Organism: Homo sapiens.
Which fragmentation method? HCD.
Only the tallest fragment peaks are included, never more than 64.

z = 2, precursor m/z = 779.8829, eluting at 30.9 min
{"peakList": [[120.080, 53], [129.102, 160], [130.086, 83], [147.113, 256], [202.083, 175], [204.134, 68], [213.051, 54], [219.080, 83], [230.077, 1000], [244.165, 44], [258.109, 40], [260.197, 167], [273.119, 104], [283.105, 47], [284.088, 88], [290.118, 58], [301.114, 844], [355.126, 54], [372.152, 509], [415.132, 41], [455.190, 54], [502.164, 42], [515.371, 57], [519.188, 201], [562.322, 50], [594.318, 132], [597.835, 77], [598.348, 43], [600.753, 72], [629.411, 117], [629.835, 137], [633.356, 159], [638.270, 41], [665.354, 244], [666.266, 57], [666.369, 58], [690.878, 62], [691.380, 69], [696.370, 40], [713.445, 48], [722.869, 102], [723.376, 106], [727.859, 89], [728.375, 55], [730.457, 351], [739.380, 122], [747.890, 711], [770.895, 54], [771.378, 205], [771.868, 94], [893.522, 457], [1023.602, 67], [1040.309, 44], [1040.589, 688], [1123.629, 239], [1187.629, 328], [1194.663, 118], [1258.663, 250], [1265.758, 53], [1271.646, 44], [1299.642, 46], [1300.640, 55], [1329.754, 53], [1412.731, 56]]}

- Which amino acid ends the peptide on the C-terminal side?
  Lysine, written K.

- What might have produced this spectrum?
  NDAAM[Oxidation]FYTNRVLK (confident)

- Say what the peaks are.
  147.113: y1; 260.197: y2; 515.371: y4; 629.411: y5; 730.457: y6; 893.522: y7; 1040.589: y8; 1187.629: y9; 594.318: y9 2+; 1258.663: y10; 629.835: y10 2+; 665.354: y11 2+; 722.869: y12 2+; 230.077: b2; 301.114: b3; 372.152: b4; 519.188: b5; 129.102: y1-H2O; 130.086: y1-NH3; 1123.629: y9-CH4SO; 1194.663: y10-CH4SO; 597.835: y10-CH4SO 2+; 633.356: y11-CH4SO 2+; 213.051: b2-NH3; 283.105: b3-H2O; 284.088: b3-NH3; 355.126: b4-NH3; 455.190: b5-CH4SO; 502.164: b5-NH3; 202.083: a2; 273.119: a3; 747.890: p-CH4SO 2+; 771.378: p-NH3 2+; 219.080: internal AM[Oxidation]; 258.109: internal DAA; 290.118: internal AAM[Oxidation]; 120.080: imm. F; 723.376: y12 2+ isotope

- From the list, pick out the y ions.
  y1, y2, y4, y5, y6, y7, y8, y9, y10, y11 and y12.

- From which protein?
  Adenylyl cyclase-associated protein 1 (CAP1, Q01518), residues 158 to 170.